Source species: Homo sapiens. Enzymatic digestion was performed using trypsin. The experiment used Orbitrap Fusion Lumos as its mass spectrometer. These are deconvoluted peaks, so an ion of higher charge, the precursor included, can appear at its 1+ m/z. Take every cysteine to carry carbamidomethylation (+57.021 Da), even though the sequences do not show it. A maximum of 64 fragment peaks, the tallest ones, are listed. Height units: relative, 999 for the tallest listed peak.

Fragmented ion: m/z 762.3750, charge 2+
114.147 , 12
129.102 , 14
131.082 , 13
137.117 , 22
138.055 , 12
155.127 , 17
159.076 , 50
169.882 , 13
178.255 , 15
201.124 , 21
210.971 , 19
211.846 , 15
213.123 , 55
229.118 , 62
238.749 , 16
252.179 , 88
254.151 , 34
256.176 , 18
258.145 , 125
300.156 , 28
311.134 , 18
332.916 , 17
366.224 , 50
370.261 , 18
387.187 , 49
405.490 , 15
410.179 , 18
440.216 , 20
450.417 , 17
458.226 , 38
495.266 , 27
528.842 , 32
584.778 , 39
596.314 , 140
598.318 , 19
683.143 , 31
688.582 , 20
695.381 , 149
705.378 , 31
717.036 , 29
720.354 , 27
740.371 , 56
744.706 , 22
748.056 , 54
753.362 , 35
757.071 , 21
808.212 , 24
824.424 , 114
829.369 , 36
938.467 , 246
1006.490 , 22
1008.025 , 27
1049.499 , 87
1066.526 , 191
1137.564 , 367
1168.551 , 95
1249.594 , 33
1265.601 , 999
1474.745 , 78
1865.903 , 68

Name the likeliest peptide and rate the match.
SAVEAQNEVTENPK[+8.0142]
ID confidence: near certain, 99%
Other possibilities: none found

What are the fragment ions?
a(2) (131.082), y(1)-H2O (137.117), y(1) (155.127), b(2) (159.076), internal VT (201.124), internal VE (229.118), y(2) (252.179), b(3) (258.145), internal AVE (300.156), y(3) (366.224), b(4) (387.187), b(5)-H2O (440.216), b(5) (458.226), y(4) (495.266), y(5) (596.314), y(6) (695.381), precursor-H2O^2 (753.362), y(7) (824.424), b(8) (829.369), y(8) (938.467), y(9)-NH3 (1049.499), y(9) (1066.526), y(10) (1137.564)

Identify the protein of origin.
Leucine-rich repeat flightless-interacting protein 1 (LRRFIP1, Q32MZ4), residues 618 to 631.